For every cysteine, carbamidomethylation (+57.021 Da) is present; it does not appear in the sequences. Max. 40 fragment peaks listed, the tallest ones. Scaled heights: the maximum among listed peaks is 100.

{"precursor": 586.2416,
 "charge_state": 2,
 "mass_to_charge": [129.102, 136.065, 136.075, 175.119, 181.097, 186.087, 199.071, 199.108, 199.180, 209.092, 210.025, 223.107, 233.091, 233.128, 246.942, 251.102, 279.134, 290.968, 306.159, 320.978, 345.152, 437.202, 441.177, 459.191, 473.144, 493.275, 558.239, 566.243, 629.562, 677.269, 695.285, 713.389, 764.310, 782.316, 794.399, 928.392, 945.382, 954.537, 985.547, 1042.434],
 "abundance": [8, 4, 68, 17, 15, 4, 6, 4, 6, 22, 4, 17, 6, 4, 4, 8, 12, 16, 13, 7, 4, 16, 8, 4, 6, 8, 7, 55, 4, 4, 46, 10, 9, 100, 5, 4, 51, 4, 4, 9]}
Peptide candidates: {"EPYSEEMMR": 0.99}
PTMs: none; Molecular formula: C48H74N12O18S2; Monoisotopic mass: 1170.4685 Da; Precursor mass error: +0.1 ppm; Matched intensity: 74%; Bond coverage: 8 of 8; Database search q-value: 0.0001; From protein: Tight junction protein 1 (Tjp1, P39447); Position in protein: 1006-1014; Species: Mus musculus; Measured neutral mass: 1170.469 Da
Annotated peaks:
mz,ion
175.119,y1
306.159,y2
437.202,y3
566.243,y4
695.285,y5
782.316,y6
945.382,y7
1042.434,y8
677.269,y5-H2O
764.310,y6-H2O
209.092,b2-H2O
459.191,b4-H2O
199.108,a2
223.107,YS-CO internal
233.091,YS-H2O internal
251.102,YS internal
136.075,Imm-Y

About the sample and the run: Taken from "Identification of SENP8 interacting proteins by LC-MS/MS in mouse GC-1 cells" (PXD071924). The analysed material came from Mus musculus. The sample: strain: GC-1 spermatogonial cell line; material: cell lysate; extract: anti-Flag immunoprecipitation, in-gel digest. Proteins were digested with trypsin. The experiment used Orbitrap Fusion Lumos as its mass spectrometer. The software merged each recognised isotope cluster into one peak at charge 1.